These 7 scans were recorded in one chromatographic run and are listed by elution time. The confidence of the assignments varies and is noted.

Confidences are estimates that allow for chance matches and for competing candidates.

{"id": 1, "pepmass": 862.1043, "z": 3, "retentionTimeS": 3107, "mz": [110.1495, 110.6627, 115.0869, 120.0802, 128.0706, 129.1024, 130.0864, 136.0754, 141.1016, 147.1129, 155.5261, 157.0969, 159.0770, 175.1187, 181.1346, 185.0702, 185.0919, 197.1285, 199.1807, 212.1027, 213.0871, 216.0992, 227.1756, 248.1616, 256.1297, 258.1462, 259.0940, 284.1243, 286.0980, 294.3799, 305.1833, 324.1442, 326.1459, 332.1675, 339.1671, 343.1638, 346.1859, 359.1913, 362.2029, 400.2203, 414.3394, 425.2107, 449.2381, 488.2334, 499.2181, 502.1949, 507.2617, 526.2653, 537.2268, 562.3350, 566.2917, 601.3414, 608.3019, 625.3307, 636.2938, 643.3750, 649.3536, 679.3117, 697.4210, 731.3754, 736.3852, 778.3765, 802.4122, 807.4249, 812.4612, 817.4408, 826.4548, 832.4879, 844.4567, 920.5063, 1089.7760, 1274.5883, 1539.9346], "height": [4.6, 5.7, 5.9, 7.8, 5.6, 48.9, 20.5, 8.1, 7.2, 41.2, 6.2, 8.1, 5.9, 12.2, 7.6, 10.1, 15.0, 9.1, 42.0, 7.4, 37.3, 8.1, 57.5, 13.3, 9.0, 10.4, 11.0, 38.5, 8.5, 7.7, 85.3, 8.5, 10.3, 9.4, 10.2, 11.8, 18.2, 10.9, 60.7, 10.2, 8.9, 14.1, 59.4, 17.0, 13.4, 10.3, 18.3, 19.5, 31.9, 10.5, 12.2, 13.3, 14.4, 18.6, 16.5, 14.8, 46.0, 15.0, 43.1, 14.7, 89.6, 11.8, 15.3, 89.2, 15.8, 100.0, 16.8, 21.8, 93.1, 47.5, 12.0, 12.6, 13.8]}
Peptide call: TPNNVVSTPAPSPDASQLASSLSSQK via the M+1 peak [highly likely]
Modifications: none
Formula: C108H179N31O42
Source protein: LIM domain only protein 7 (LMO7, Q8WWI1)
Residues: 949-974
Assignments: y1-H2O (129.1024), y1-NH3 (130.0864), y1 (147.1129), internal-APS (256.1297), y2-NH3 (258.1462), internal-PDA (284.1243), internal-PNN (326.1459), internal-LASS (359.1913), y3 (362.2029), internal-NVVS (400.2203), y4 (449.2381), internal-PDASQ (499.2181), b5 (526.2653), b6-NH3 (608.3019), b6 (625.3307), y6 (649.3536), y7 (736.3852), y8 (807.4249), y9 (920.5063)

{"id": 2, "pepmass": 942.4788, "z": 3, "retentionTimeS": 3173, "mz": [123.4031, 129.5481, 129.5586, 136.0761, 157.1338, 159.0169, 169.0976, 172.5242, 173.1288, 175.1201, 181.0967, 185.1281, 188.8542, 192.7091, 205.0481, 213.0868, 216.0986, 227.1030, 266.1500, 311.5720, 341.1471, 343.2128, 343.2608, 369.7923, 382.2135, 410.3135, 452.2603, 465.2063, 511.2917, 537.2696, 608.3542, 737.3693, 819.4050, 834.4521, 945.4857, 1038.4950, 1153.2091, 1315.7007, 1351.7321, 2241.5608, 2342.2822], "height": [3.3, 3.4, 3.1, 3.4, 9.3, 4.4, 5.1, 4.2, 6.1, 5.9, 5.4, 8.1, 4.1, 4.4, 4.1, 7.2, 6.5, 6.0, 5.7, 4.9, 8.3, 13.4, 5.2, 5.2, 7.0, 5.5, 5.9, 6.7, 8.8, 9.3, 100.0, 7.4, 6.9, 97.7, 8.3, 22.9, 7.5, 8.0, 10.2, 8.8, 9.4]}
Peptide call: ALSQPEAGPGEPDQLTASLQPEPPAPAR via the M+1 peak [about even]
Assignments: a2 (157.1338), internal-PA (169.0976), y1 (175.1201), b2 (185.1281), internal-PD (213.0868), internal-SQ (216.0986), internal-PE (227.1030), internal-PPA (266.1500), internal-PDQ (341.1471), y3 (343.2128), b4-H2O (382.2135), y5 (511.2917), y6 (608.3542), y8 (834.4521), y9-NH3 (945.4857)

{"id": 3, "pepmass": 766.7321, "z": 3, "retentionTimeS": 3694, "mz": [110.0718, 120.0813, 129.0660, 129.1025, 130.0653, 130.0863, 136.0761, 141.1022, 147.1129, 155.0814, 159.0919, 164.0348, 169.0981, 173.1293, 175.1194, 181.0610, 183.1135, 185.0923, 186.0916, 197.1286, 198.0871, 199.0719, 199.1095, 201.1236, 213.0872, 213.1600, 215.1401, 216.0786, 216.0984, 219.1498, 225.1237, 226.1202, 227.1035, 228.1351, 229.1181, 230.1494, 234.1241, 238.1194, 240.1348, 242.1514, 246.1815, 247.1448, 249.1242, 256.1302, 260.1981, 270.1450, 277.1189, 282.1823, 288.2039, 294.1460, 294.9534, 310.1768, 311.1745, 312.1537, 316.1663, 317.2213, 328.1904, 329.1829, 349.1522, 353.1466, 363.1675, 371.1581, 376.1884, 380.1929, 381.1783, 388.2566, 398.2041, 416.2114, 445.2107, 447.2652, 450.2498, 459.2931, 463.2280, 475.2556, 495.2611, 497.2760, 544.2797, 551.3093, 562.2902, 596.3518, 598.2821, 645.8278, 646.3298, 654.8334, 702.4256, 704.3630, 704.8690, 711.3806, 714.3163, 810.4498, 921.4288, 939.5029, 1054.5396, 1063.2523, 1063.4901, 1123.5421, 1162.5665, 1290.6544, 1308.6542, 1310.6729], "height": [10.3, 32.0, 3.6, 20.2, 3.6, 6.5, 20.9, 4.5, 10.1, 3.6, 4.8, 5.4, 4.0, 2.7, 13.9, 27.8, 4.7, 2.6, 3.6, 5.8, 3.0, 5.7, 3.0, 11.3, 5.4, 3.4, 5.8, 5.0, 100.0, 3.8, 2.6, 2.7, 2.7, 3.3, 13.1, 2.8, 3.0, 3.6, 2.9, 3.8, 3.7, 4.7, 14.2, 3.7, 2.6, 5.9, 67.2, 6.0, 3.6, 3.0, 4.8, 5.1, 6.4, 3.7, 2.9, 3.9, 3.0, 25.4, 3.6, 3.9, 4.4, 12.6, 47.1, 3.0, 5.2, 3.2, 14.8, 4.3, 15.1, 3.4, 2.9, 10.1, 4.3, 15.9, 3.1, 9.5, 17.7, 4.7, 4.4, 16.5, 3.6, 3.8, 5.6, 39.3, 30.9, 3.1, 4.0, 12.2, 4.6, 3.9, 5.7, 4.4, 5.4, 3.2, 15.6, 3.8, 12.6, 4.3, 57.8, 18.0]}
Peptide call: SQLSVFEVVPGTDQVDHAAAVK via the M+1 peak [highly likely]
Modifications: none
Formula: C101H161N27O34
Source protein: Germinal-center associated nuclear protein (MCM3AP, O60318)
Residues: 653-674
Assignments: imm. H (110.0718), imm. F (120.0813), y1-H2O (129.1025), y1-NH3 (130.0863), y1 (147.1129), internal-PG (155.0814), internal-LS-CO (173.1293), internal-LS-H2O (183.1135), internal-VP (197.1286), b2-H2O (198.0871), b2-NH3 (199.0719), internal-LS (201.1236), b2 (216.0984), internal-VF-CO (219.1498), internal-QV (228.1351), internal-EV (229.1181), y5++ (230.1494), internal-PGT-H2O (238.1194), internal-QL (242.1514), y2 (246.1815), internal-VF (247.1448), internal-FE-CO (249.1242), internal-PGT (256.1302), internal-FE (277.1189), b3-H2O (311.1745), b3-NH3 (312.1537), y3 (317.2213), b3 (329.1829), internal-PGTD (371.1581), internal-VFE (376.1884), y4 (388.2566), b4-H2O (398.2041), b4 (416.2114), y5 (459.2931), internal-VFEV (475.2556), b5-H2O (497.2760), y6 (596.3518), internal-PGTDQV (598.2821), y13-H2O++ (645.8278), y13-H2O++ M+1 (646.3298), y13++ (654.8334), y14++ (704.3630), y14++ M+1 (704.8690), y7 (711.3806), y8 (810.4498), y13-H2O (1290.6544), y13 (1308.6542)

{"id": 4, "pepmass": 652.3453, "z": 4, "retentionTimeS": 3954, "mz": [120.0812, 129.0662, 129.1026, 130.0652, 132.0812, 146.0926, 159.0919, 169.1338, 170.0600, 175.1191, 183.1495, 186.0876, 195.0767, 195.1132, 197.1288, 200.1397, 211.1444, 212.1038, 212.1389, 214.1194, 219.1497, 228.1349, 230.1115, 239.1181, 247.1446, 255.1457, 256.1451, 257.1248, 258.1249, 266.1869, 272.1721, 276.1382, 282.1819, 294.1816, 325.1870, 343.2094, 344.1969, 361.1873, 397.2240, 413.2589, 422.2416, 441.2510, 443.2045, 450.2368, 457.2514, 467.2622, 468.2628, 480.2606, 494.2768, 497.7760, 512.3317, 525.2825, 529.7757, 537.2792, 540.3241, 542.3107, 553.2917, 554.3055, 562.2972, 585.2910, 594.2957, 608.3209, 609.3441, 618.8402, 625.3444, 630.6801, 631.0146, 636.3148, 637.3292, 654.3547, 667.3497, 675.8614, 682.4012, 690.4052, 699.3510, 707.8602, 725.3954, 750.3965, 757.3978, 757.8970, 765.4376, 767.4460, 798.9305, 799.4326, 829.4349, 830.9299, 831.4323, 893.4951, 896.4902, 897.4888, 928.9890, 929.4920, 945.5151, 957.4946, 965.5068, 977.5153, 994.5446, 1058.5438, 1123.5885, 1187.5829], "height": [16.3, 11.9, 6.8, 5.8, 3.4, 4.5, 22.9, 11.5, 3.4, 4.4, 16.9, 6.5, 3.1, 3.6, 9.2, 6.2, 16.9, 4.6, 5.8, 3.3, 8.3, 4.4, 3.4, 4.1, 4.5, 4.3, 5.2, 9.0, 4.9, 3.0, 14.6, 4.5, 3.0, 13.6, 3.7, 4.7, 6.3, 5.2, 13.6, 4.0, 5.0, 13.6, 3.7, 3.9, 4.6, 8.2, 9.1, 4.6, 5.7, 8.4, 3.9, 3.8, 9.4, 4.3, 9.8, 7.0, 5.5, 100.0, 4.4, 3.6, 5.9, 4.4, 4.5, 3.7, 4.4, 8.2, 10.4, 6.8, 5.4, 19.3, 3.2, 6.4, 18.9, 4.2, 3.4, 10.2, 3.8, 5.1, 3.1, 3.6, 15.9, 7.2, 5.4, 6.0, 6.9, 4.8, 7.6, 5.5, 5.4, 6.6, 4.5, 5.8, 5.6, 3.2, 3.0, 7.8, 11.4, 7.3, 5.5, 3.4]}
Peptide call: AGQPLWPPVFVNLETQM(ox)KPNAPR [almost certain]
Modifications: oxidation on M17
Formula: C119H184N32O32S
Source protein: Interleukin-27 receptor subunit alpha (IL27RA, Q6UWB1)
Residues: 110-132
Assignments: imm. F (120.0812), b2 (129.0662), imm. W (159.0919), internal-PV-CO (169.1338), y1 (175.1191), internal-PL-CO (183.1495), internal-GQ (186.0876), internal-PP (195.1132), internal-PV (197.1288), internal-NL-CO (200.1397), internal-PL (211.1444), internal-PN (212.1038), internal-VN (214.1194), internal-VF-CO (219.1497), internal-NL (228.1349), internal-VF (247.1446), y2-NH3 (255.1457), b3 (257.1248), y2 (272.1721), internal-M(ox)K (276.1382), internal-PPV (294.1816), y3 (343.2094), internal-PVF (344.1969), internal-FVN (361.1873), internal-PLW (397.2240), internal-PPVF (441.2510), b5-NH3 (450.2368), y4 (457.2514), b5 (467.2622), internal-WPPV (480.2606), internal-PLWP (494.2768), y9-CH4SO++ (497.7760), internal-QPLW (525.2825), y9++ (529.7757), y5-NH3 (537.2792), y5 (554.3055), y10-CH4SO++ (562.2972), y10-H2O++ (585.2910), y10++ (594.2957), b6-NH3 (636.3148), y12-CH4SO++ (675.8614), y6 (682.4012), y12-NH3++ (699.3510), y12++ (707.8602), y13-CH4SO++ (725.3954), b7 (750.3965), y13++ (757.3978), y13++ M+1 (757.8970), y7-CH4SO (765.4376), y14-CH4SO++ (798.9305), y14-CH4SO++ M+1 (799.4326), y7 (829.4349), y14++ (830.9299), y14++ M+1 (831.4323), y8-CH4SO (893.4951), y16++ (928.9890), b9-NH3 (929.4920), y17-CH4SO++ (945.5151), y8 (957.4946), y17++ (977.5153), y9-CH4SO (994.5446), y9 (1058.5438), y10-CH4SO (1123.5885), y10 (1187.5829)

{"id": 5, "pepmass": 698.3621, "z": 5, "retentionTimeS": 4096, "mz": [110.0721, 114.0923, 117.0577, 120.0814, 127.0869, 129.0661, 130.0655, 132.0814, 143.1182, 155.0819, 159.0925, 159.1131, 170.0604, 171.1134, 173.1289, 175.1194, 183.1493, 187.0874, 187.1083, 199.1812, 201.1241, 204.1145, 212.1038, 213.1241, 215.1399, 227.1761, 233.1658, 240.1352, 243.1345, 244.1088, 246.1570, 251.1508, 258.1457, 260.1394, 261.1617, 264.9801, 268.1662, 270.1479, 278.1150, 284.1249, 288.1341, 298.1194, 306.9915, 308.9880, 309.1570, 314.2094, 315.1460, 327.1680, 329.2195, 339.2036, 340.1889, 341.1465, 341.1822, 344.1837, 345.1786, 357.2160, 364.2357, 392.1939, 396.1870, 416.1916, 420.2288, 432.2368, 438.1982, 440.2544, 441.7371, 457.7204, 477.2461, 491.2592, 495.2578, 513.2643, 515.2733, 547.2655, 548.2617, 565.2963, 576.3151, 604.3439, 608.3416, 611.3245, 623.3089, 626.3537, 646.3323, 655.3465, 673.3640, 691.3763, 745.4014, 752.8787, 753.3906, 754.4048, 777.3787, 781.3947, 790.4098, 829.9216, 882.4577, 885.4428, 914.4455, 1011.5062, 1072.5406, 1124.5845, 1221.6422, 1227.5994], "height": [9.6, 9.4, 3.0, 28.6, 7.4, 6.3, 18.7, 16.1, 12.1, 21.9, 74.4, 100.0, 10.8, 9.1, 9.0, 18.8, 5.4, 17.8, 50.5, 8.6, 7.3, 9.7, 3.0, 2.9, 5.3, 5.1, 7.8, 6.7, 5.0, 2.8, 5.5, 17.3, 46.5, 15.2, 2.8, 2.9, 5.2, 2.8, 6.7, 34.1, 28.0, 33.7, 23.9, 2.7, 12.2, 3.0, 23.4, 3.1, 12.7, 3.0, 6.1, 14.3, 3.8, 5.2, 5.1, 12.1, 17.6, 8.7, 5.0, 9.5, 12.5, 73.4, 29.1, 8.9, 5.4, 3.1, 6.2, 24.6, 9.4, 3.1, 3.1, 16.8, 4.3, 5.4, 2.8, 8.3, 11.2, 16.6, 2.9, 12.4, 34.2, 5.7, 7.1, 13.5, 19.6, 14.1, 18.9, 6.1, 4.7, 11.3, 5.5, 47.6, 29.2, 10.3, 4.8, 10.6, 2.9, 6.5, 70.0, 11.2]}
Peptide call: SVAVSSIAGSTELLVTWQPGPGEPLEHVVDWAR [almost certain]
Modifications: none
Formula: C157H243N41O49
Source protein: Interleukin-27 receptor subunit alpha (IL27RA, Q6UWB1)
Residues: 325-357
Assignments: imm. H (110.0721), internal-PG-CO (127.0869), internal-AG (129.0661), internal-VA-CO (143.1182), internal-PG (155.0819), imm. W (159.0925), a2 (159.1131), internal-VA (171.1134), internal-SI-CO (173.1289), y1 (175.1194), b2 (187.1083), internal-LL-CO (199.1812), internal-SI (201.1241), internal-GPG (212.1038), internal-EL-CO (215.1399), internal-LL (227.1761), b3-H2O (240.1352), internal-EL (243.1345), y2 (246.1570), b3 (258.1457), internal-TW-CO (260.1394), internal-PGE (284.1249), internal-TW (288.1341), internal-PGPG (309.1570), internal-LVT (314.2094), internal-WQ (315.1460), a4 (329.2195), b4-H2O (339.2036), internal-EPL (340.1889), internal-GPGE (341.1465), internal-TEL (344.1837), internal-AVSS (345.1786), b4 (357.2160), internal-TWQ (416.1916), y3 (432.2368), internal-PGPGE (438.1982), y7++ (441.7371), internal-PLEH (477.2461), b6-H2O (513.2643), y4 (547.2655), internal-PLEHV (576.3151), y10++ (611.3245), internal-PGEPLE (623.3089), b7-H2O (626.3537), y5 (646.3323), y6 (745.4014), y13++ (752.8787), b9-H2O (754.4048), y14++ (781.3947), y15++ (829.9216), y7 (882.4577), y16-NH3++ (885.4428), y8 (1011.5062), y9 (1124.5845), y10 (1221.6422)

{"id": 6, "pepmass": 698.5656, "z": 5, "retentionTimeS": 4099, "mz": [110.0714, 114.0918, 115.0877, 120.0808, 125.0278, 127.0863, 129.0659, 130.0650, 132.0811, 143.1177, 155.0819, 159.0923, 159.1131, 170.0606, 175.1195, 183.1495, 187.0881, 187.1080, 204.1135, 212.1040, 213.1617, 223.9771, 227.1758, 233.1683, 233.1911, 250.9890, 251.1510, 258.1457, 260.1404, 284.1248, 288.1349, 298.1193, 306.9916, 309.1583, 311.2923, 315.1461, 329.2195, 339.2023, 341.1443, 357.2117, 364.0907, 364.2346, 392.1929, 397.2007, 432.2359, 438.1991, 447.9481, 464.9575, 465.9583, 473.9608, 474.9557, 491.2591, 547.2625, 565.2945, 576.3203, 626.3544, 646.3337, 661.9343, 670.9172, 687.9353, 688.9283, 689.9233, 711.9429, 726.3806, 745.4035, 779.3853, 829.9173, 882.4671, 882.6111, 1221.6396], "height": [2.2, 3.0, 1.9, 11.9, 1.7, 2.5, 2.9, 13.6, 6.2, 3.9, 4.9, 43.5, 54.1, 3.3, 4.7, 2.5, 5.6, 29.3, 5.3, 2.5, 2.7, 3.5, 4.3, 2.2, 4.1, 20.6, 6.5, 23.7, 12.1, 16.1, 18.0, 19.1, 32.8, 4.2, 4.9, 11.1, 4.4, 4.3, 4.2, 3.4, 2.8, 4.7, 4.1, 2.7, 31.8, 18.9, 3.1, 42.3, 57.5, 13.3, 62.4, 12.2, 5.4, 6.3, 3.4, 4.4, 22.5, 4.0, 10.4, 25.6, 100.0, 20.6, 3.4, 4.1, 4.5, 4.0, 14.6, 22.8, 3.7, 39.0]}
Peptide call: SVAVSSIAGSTELLVTWQPGPGEPLEHVVDWAR via the M+1 peak [highly likely]
Modifications: none
Formula: C157H243N41O49
Source protein: Interleukin-27 receptor subunit alpha (IL27RA, Q6UWB1)
Residues: 325-357
Assignments: imm. H (110.0714), imm. W (159.0923), a2 (159.1131), y1 (175.1195), b2 (187.1080), internal-GPG (212.1040), b3 (258.1457), internal-PGE (284.1248), internal-PGPG (309.1583), a4 (329.2195), b4-H2O (339.2023), internal-GPGE (341.1443), b4 (357.2117), y3 (432.2359), internal-PGPGE (438.1991), y4 (547.2625), b7-H2O (626.3544), y5 (646.3337), y6 (745.4035), y15++ (829.9173), y7 (882.4671), y10 (1221.6396)

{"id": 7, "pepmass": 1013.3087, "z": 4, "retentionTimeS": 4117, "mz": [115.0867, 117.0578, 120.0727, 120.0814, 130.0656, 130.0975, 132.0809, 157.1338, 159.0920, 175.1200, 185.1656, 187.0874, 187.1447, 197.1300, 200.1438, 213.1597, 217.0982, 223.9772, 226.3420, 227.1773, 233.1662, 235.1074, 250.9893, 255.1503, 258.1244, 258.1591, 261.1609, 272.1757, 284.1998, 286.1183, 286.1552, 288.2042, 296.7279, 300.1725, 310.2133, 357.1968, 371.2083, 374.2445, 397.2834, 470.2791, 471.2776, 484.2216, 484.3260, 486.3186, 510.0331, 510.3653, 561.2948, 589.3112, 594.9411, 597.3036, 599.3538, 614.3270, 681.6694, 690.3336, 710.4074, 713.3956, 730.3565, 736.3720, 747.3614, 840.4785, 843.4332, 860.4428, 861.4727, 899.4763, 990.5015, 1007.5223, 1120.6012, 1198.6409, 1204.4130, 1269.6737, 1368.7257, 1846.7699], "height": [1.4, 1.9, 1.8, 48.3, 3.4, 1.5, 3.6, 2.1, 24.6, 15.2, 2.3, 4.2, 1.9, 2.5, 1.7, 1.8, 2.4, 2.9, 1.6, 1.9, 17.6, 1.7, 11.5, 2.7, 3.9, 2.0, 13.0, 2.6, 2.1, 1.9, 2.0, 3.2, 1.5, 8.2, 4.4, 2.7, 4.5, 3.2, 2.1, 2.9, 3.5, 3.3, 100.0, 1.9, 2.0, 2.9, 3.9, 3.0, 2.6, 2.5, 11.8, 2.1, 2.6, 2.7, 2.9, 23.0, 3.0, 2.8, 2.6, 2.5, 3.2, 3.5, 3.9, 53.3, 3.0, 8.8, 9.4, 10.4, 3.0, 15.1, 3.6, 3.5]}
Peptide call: LFLDSNGLFLFSSFALTLLLVALWVAWLWNDPVLR [highly likely]
Modifications: none
Formula: C201H297N43O46
Source protein: Ceroid-lipofuscinosis neuronal protein 6 (CLN6, Q9NWW5)
Residues: 253-287
Assignments: imm. F (120.0814), imm. W (159.0920), y1 (175.1200), internal-LV-CO (185.1656), internal-PV (197.1300), internal-LV (213.1597), internal-FS-H2O (217.0982), internal-LL (227.1773), a2 (233.1662), internal-FS (235.1074), internal-AW (258.1244), internal-WV-CO (258.1591), b2 (261.1609), internal-LW-CO (272.1757), internal-LVA (284.1998), internal-WV (286.1552), y2 (288.2042), internal-LW (300.1725), internal-PVL (310.2133), y6++ (357.1968), internal-ALW (371.2083), b3 (374.2445), internal-LLVA (397.2834), internal-VALW (470.2791), y4 (484.3260), y5 (599.3538), y6 (713.3956), b7 (747.3614), b8-NH3 (843.4332), b8 (860.4428), y14-NH3++ (861.4727), y7 (899.4763), b9-NH3 (990.5015), b9 (1007.5223), b10 (1120.6012), y9 (1198.6409), y10 (1269.6737), y11 (1368.7257)

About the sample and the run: The sample comes from Homo sapiens. The protein sample was treated with trypsin for digestion. The spectra were recorded with HCD fragmentation.